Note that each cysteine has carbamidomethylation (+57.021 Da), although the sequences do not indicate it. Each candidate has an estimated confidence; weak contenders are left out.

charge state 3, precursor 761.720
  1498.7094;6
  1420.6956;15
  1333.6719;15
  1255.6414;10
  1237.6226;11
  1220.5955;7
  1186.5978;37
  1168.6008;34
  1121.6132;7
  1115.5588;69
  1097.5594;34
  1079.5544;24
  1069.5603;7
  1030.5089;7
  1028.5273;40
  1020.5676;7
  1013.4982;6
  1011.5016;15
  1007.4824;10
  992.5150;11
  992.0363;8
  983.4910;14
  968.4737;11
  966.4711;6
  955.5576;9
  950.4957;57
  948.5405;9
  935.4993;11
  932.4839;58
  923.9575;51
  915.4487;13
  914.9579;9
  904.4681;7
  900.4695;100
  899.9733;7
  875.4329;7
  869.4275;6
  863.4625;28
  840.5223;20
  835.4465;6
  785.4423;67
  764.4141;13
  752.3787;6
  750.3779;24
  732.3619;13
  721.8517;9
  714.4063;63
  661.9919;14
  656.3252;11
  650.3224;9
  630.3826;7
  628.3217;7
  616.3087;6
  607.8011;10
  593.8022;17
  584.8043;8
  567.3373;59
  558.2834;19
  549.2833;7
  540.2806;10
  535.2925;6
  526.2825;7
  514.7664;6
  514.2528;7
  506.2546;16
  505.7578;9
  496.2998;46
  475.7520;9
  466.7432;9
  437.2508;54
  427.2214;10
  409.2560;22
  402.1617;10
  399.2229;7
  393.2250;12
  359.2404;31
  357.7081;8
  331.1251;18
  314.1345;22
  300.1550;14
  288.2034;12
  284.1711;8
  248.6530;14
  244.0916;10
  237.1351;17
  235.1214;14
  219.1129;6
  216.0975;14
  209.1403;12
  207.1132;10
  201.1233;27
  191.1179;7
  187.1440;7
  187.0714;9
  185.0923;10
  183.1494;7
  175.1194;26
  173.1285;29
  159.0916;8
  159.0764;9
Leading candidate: SIVHPTDLSFASQDAFAHALR - 0.99
Modified residues: none
Chemical formula: C102H155N29O31
Matched intensity: 82%
Measured neutral mass: 2282.138 Da
Order not shown by the fragments: S1-I2, T6-D7
Ions assigned: AS internal = 159.0764, a2 = 173.1285, y1 = 175.1194, DA internal = 187.0714, FA-CO internal = 191.1179, b2 = 201.1233, VH-CO internal = 209.1403, SQ internal = 216.0975, FA internal = 219.1129, HP internal = 235.1214, VH internal = 237.1351, QD internal = 244.0916, y4^2 = 248.6530, y5^2 = 284.1711, y2 = 288.2034, PTD internal = 314.1345, SQD internal = 331.1251, y6^2 = 357.7081, y3 = 359.2404, y7^2 = 393.2250, ASQD internal = 402.1617, a4 = 409.2560, PTDL internal = 427.2214, b4 = 437.2508, b9-H2O^2 = 466.7432, b9^2 = 475.7520, y4 = 496.2998, y9-H2O^2 = 505.7578, y9-NH3^2 = 506.2546, PTDLS internal = 514.2528, y9^2 = 514.7664, b10-H2O^2 = 540.2806, b10^2 = 549.2833, y10^2 = 558.2834, y5 = 567.3373, b11^2 = 584.8043, y11^2 = 593.8022, b12^2 = 628.3217, y18^3 = 661.9919, y6 = 714.4063, b7-H2O = 732.3619, b7 = 750.3779, y7 = 785.4423, b8 = 863.4625, y16^2 = 875.4329, y8 = 900.4695, y17-H2O^2 = 914.9579, y17-NH3^2 = 915.4487, y17^2 = 923.9575, b9-H2O = 932.4839, b9 = 950.4957, y18-H2O^2 = 983.4910, y9-NH3 = 1011.5016, y9 = 1028.5273, b10-H2O = 1079.5544, b10 = 1097.5594, y10 = 1115.5588, b11 = 1168.6008, y11 = 1186.5978, b12-H2O = 1237.6226, b12 = 1255.6414, y12 = 1333.6719, y13 = 1420.6956, b14 = 1498.7094

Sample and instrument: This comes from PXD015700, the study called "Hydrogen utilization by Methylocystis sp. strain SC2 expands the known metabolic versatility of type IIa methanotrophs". Derived from Methylocystis hydrogenophila. Sample conditions: strain: SC2; material: cells. The enzyme used for digestion was trypsin. MS instrument: Q Exactive.